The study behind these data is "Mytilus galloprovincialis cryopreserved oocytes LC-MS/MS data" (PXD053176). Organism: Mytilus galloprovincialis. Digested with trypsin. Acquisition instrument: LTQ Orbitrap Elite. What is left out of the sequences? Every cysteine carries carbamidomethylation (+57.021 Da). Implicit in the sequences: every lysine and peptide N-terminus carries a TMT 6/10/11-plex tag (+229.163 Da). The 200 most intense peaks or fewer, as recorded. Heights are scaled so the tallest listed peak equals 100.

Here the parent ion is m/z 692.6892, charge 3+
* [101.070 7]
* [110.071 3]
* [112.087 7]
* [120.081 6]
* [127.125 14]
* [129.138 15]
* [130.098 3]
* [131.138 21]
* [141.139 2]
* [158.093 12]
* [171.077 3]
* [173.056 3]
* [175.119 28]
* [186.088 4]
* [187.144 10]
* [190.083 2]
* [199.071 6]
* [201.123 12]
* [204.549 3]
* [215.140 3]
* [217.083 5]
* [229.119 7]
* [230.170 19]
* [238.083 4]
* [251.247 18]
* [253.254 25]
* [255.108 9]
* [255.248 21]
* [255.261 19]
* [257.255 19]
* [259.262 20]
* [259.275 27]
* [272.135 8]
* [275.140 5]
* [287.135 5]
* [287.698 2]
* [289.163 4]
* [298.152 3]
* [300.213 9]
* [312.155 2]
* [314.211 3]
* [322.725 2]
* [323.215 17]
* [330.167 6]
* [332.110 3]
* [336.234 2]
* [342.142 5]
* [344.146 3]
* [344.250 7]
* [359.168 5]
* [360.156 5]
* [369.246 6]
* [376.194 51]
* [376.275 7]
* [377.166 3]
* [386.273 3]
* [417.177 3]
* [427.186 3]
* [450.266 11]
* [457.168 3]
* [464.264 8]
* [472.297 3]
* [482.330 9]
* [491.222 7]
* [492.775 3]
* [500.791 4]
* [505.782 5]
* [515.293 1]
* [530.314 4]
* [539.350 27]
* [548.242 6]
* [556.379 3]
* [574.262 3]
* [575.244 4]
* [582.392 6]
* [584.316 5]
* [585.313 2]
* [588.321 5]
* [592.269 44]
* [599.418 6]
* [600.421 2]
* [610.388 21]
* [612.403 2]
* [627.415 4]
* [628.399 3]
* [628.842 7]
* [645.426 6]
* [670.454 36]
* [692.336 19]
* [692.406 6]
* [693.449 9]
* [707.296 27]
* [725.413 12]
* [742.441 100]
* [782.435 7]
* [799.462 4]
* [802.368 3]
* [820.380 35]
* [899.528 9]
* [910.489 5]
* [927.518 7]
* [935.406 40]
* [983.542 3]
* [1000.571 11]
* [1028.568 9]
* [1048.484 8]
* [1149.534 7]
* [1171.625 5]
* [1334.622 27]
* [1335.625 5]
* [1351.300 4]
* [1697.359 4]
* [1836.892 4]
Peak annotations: 175.12 -> y1+; 289.16 -> y2+; 376.19 -> y3+; 491.22 -> y4+; 592.27 -> y5+; 707.30 -> y6+; 820.38 -> y7+; 935.41 -> y8+; 1048.48 -> y9+; 1149.53 -> y10+; 1334.62 -> y12+; 386.27 -> b1+; 556.38 -> b3+; 627.42 -> b4+; 314.21 -> b4++; 742.44 -> b5+; 799.46 -> b6+; 927.52 -> b7+; 464.26 -> b7++; 1028.57 -> b8+; 628.84 -> b10++; 158.09 -> y1-NH3+; 272.14 -> y2-NH3+; 359.17 -> y3-NH3+; 574.26 -> y5-H2O+; 575.24 -> y5-NH3+; 802.37 -> y7-H2O+; 482.33 -> b2-NH3+; 539.35 -> b3-NH3+; 610.39 -> b4-NH3+; 725.41 -> b5-NH3+; 782.44 -> b6-NH3+; 910.49 -> b7-NH3+; 505.78 -> b8-H2O++; 599.42 -> a4+; 899.53 -> a7+; 1000.57 -> a8+; 173.06 -> int. N(deam)G; 186.09 -> int. GQ; 187.14 -> int. TI-CO; 199.07 -> int. DT-H2O; 201.12 -> int. ID-CO; 215.14 -> int. TI; 217.08 -> int. DT; 229.12 -> int. ID; 287.14 -> int. GQT; 312.16 -> int. TID-H2O; 330.17 -> int. TID; 332.11 -> int. DTN(deam); 344.15 -> int. DID; 101.07 -> imm(Q); 112.09 -> imm(R-NH3); 230.17 -> intact tag; 127.13 -> reporter; 129.14 -> reporter; 131.14 -> reporter; 600.42 -> a4+ iso1; 1335.63 -> y12+ iso1
Ranked matches: {"RIGAN(deam)GQTIDIDTN(deam)SNR": "99%"}
PTMs: deamidation on N5 and deamidation on N14; Elemental formula: C81[13C]4H143N26[15N]O33; Theoretical neutral mass: 2075.0446 Da; Error: +0.6 ppm; Backbone bonds with an ion: 15 of 16; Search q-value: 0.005; Source protein: Hemicentin (MGAL_10B047027, A0A8B6FU41); Location: 976-992; Species: Mytilus galloprovincialis; Observed mass: 2075.046 Da